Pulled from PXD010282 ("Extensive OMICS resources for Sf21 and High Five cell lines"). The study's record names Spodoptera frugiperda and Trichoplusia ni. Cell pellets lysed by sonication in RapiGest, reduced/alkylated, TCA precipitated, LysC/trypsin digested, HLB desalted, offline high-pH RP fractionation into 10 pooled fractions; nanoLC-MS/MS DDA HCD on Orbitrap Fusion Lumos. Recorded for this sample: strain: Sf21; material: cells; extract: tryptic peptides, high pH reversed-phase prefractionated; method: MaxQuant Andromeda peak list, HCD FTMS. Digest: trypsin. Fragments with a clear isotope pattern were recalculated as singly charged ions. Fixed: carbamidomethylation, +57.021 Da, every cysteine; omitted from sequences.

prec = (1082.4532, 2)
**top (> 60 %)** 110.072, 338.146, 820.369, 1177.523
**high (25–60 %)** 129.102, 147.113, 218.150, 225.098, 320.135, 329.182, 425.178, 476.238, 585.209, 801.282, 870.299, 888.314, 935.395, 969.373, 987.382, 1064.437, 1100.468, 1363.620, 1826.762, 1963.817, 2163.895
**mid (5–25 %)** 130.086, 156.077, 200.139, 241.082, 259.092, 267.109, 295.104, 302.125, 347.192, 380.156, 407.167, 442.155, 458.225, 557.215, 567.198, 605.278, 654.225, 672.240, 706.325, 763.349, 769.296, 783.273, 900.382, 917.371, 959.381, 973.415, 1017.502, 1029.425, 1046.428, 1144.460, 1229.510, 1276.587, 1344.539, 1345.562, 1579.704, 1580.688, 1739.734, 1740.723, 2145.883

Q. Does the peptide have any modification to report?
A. No, none to report.

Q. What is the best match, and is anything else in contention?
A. AEHSCSESVLEDGGTEEEAK
Estimated probability: 99%
Also possible: none found

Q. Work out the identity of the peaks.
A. y1 (147.113) | y2 (218.150) | y3 (347.192) | y4 (476.238) | y5 (605.278) | y6 (706.325) | y7 (763.349) | y8 (820.369) | y9 (935.395) | y10 (1064.437) | y11 (1177.523) | y12 (1276.587) | y13 (1363.620) | y15 (1579.704) | y16 (1739.734) | y17 (1826.762) | y18 (1963.817) | b3 (338.146) | b4 (425.178) | b5 (585.209) | b6 (672.240) | b7 (801.282) | b8 (888.314) | b9 (987.382) | b10 (1100.468) | b11 (1229.510) | b12 (1344.539) | y1-H2O (129.102) | y1-NH3 (130.086) | y2-H2O (200.139) | y3-H2O (329.182) | y4-H2O (458.225) | y10-H2O (1046.428) | y18-H2O++ (973.415) | b3-H2O (320.135) | b4-H2O (407.167) | b5-H2O (567.198) | b6-H2O (654.225) | b7-H2O (783.273) | b8-H2O (870.299) | b9-H2O (969.373) | a5 (557.215) | parent (2163.895) | int HS (225.098) | int EE-H2O (241.082) | int EE (259.092) | int EH (267.109) | imm(H) (110.072) | y16 isotope (1740.723)

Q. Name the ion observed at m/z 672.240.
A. At m/z 672.240 the ion is b6, which denotes the first 6 residues (AEHSCS), charge 1+.